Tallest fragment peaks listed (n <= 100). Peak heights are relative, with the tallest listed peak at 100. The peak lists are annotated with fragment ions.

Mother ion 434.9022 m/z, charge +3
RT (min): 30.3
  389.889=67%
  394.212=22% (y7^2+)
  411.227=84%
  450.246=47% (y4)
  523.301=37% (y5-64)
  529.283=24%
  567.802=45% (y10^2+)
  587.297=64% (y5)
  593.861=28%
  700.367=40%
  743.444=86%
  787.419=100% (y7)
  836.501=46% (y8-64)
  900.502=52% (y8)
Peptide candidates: {"APSFLSIHM[+15.9949]GVK": "fairly high"}
Modifications: oxidation on M9
Theoretical neutral mass: 1301.6802 Da
Bonds covered: 5 of 11
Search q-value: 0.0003
Neutral mass: 1301.685 Da

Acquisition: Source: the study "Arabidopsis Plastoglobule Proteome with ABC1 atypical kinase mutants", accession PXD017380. Sample from Arabidopsis thaliana. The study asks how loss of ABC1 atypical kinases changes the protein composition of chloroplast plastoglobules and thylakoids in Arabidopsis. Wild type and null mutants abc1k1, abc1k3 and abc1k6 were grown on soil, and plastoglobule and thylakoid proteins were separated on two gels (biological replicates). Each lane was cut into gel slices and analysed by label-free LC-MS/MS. Conditions of this sample: strain: Col-0; time: 2.5 weeks growth; medium: soil, 16 hour photoperiod. The digest was prepared with trypsin. Instrument = Q Exactive.